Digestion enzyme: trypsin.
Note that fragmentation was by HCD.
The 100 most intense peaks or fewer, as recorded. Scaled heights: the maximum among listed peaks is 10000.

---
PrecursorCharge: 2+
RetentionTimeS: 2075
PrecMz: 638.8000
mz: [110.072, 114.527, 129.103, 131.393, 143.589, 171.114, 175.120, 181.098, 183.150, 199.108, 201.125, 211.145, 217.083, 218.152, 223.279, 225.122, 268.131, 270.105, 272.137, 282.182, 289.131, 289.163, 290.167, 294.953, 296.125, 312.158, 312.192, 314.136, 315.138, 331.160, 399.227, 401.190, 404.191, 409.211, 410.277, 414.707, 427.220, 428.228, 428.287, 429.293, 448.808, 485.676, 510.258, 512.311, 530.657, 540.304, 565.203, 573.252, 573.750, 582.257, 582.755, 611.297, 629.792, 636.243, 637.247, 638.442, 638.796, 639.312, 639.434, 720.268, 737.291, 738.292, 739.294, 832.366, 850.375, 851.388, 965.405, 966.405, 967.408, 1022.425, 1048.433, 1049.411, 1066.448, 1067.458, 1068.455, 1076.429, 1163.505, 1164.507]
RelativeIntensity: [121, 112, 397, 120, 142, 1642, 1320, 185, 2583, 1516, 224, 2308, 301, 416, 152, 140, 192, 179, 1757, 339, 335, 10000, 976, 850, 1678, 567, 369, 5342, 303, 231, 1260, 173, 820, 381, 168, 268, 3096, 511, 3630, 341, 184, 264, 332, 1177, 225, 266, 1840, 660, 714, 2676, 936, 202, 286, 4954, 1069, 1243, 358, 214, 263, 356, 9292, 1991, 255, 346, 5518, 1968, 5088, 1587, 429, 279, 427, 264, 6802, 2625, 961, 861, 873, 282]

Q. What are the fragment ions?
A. y1 at 175.12, y4 at 565.20, y5 at 636.24, y6 at 737.29, y7 at 850.38, y8 at 965.41, y9 at 1066.45, y10 at 1163.51, y10^2 at 582.26, b2 at 211.15, b3 at 312.19, b4 at 427.22, b5 at 540.30, y2-H2O at 272.14, y6-NH3 at 720.27, y7-H2O at 832.37, y9-H2O at 1048.43, y10-H2O^2 at 573.25, b4-H2O at 409.21, a2 at 183.15, a4 at 399.23, a5 at 512.31, precursor-H2O^2 at 629.79, precursor^2 at 638.80, internal-PT-CO at 171.11, internal-PT-H2O at 181.10, internal-PT at 199.11, internal-TD at 217.08, internal-PTD-H2O at 296.13, internal-PTD at 314.14, internal-PTD+i at 315.14, y10-H2O^2+i at 573.75, y10^2+i at 582.76, y5+i at 637.25, y6+i at 738.29, y6+2i at 739.29, y8+i at 966.41, y8+2i at 967.41, y9+i at 1067.46, y9+2i at 1068.46, y10+i at 1164.51

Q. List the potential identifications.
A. LPTDLTAC[Carbamidomethyl]DN[Deamidated]R 99%

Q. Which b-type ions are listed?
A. b2, b3, b4 and b5.